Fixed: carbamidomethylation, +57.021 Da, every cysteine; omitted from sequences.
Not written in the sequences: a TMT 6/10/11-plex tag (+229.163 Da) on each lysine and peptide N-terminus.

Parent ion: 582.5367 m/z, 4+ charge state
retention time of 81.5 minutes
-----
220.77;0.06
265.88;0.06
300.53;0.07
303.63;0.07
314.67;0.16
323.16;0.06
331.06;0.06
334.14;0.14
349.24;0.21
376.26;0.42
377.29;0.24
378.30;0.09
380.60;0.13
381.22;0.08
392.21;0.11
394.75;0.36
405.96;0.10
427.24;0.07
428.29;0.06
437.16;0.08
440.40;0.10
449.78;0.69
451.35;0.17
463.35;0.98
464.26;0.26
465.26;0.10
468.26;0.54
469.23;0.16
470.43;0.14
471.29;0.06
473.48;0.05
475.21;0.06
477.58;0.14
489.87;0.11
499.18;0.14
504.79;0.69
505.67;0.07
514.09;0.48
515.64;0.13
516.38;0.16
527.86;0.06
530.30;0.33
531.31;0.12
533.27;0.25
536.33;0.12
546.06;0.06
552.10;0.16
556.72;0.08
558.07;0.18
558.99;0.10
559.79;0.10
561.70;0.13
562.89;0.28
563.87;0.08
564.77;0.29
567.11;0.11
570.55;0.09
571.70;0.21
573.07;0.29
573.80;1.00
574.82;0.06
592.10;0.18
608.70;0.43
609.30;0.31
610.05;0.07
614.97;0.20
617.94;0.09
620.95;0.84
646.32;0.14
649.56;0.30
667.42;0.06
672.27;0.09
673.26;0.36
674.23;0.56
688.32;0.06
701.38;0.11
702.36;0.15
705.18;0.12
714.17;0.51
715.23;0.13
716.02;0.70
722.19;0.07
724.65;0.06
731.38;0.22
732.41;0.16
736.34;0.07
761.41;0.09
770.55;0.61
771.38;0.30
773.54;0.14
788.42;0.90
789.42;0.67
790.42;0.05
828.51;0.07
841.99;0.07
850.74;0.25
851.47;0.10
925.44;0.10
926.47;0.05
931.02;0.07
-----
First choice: THCCLEDAWHGGSSLLVR (very high, 99%)
Modifications: only the fixed ones
Calculated monoisotopic mass: 2326.1150 Da
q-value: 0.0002
Species: Homo sapiens
Precursor neutral mass: 2326.118 Da
Residues the ladder does not order: C4-L5, S13-R18
Peaks accounted for: {"314.67": "b3²⁺", "331.06": "b1", "394.75": "b4²⁺ or y8²⁺", "451.35": "b5²⁺", "463.35": "y9²⁺", "468.26": "b2", "469.23": "b2+i", "514.09": "y14³⁺ or b10³⁺", "592.10": "y11²⁺", "608.70": "b8²⁺", "620.95": "y16³⁺", "649.56": "y12²⁺", "674.23": "y6", "714.17": "y13²⁺", "731.38": "y7", "770.55": "y14²⁺ or b10²⁺", "788.42": "y8", "925.44": "y9", "926.47": "y9+i"}

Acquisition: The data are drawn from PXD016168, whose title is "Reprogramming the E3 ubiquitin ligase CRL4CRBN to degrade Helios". Organism(s): Homo sapiens. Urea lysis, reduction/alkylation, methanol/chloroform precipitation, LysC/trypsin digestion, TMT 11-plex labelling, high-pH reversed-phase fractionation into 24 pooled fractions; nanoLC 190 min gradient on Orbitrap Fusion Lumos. The sample: run type: fraction series; strain: Jurkat; material: cells; health: T-cell acute lymphoblastic leukemia cell line; time: 4 hours; tmt channels: vehicle (DMSO) x3, ALV1 1 µM, ALV2 1 µM; fraction: 1. Proteins were digested with trypsin. Instrument: Orbitrap Fusion Lumos (fragmentation by CID). Fragment m/z values are accurate only to about 0.5.